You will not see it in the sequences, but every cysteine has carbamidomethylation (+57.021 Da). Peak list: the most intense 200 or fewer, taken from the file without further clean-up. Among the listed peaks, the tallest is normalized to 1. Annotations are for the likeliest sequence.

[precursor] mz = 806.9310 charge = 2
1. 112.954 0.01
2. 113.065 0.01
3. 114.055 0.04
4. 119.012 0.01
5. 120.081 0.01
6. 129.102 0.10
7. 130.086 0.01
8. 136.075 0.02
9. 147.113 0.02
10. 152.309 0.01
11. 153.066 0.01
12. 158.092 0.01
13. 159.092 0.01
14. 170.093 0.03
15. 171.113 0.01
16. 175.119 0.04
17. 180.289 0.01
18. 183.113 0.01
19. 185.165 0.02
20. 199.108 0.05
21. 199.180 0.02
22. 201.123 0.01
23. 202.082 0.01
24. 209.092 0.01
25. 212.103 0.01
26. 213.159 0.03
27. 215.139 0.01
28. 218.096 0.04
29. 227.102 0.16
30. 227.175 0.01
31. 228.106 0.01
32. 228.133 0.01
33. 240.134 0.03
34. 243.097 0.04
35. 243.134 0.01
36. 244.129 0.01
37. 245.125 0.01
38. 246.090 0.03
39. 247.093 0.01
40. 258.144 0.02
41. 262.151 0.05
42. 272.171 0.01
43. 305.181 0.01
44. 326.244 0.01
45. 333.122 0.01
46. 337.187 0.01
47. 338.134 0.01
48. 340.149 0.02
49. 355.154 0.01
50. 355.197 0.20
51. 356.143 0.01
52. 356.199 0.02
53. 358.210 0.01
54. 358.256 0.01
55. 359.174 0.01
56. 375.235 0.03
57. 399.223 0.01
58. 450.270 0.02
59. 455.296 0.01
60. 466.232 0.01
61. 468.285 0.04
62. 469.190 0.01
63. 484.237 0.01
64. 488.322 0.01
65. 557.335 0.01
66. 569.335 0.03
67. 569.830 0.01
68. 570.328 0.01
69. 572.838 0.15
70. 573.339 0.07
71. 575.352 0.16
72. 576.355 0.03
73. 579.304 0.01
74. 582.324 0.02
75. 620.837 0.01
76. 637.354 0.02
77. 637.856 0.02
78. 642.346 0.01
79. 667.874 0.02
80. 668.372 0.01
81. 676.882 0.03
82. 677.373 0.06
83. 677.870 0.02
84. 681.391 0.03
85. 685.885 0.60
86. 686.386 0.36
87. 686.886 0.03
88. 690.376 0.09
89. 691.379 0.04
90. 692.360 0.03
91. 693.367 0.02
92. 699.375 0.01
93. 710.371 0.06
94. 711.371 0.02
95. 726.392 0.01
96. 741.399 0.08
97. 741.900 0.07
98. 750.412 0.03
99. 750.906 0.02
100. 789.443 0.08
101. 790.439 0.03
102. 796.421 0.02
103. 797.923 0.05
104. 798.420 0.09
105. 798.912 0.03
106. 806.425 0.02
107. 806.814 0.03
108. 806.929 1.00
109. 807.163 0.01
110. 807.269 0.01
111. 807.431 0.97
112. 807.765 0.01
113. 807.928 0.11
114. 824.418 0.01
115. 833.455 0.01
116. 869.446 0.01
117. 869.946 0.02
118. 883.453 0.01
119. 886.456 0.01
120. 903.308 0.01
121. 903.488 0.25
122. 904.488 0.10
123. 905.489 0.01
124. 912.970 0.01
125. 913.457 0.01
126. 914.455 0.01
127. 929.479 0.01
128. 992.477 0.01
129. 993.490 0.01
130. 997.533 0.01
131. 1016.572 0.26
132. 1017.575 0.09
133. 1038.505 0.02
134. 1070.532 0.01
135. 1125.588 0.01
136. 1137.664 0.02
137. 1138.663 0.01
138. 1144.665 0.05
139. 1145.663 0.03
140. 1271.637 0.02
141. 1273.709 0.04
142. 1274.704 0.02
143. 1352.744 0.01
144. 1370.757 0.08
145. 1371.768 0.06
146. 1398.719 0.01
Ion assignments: 175.119 (y1), 262.151 (y2), 375.235 (y3), 488.322 (y4), 575.352 (y5), 690.376 (y6), 789.443 (y7), 903.488 (y8), 1016.572 (y9), 1144.665 (y10), 572.838 (y10 2+), 1273.709 (y11), 637.354 (y11 2+), 1370.757 (y12), 685.885 (y12 2+), 750.412 (y13 2+), 114.055 (b1), 243.097 (b2), 340.149 (b3), 469.190 (b4), 710.371 (b6), 824.418 (b7), 1038.505 (b9), 158.092 (y1-NH3), 245.125 (y2-NH3), 358.210 (y3-NH3), 557.335 (y5-H2O), 886.456 (y8-NH3), 1352.744 (y12-H2O), 676.882 (y12-H2O 2+), 677.373 (y12-NH3 2+), 741.399 (y13-H2O 2+), 692.360 (b6-H2O), 796.421 (a7), 797.923 (parent-H2O 2+), 798.420 (parent-NH3 2+), 806.929 (parent 2+), 183.113 (int(SI-H2O)), 199.108 (int(EP-CO)), 199.180 (int(II-CO)), 201.123 (int(SI)), 209.092 (int(EP-H2O)), 227.102 (int(EP)), 227.175 (int(II)), 228.133 (int(LN)), 240.134 (int(EK-H2O)), 258.144 (int(EK)), 337.187 (int(PEK-H2O)), 338.134 (int(EPE-H2O)), 355.197 (int(PEK)), 356.143 (int(EPE)), 455.296 (int(KLNV)), 468.285 (int(PEKL)), 484.237 (int(EPEK)), 582.324 (int(PEKLN)), 681.391 (int(PEKLNV)), 228.106 (int(EP) isotope), 356.199 (int(PEK) isotope), 573.339 (y10 2+ isotope), 576.355 (y5 isotope), 637.856 (y11 2+ isotope), 677.870 (y12-NH3 2+ isotope), 686.386 (y12 2+ isotope), 686.886 (y12 2+ 2nd isotope), 691.379 (y6 isotope), 693.367 (b6-H2O isotope), 711.371 (b6 isotope), 741.900 (y13-H2O 2+ isotope), 807.431 (parent 2+ isotope), 807.928 (parent 2+ 2nd isotope), 904.488 (y8 isotope), 905.489 (y8 2nd isotope), 1017.575 (y9 isotope), 1145.663 (y10 isotope), 1274.704 (y11 isotope), 1371.768 (y12 isotope)
Match: (+42.01)-AEPEKLNVDSIISR
Conf.: near certain, 99%
Next best: nothing close
Elemental formula: C69H117N19O25 | Share of listed intensity explained: 88% | Backbone bonds with an ion: 13 of 13 | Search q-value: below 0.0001 | Taxon: Nematostella vectensis | Measured neutral mass: 1611.847 Da | Order taken from the database: none

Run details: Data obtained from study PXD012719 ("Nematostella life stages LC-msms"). Sample origin: Nematostella vectensis. Digestion was done with trypsin. Peptides were fragmented with HCD and the spectra were recorded on Q Exactive.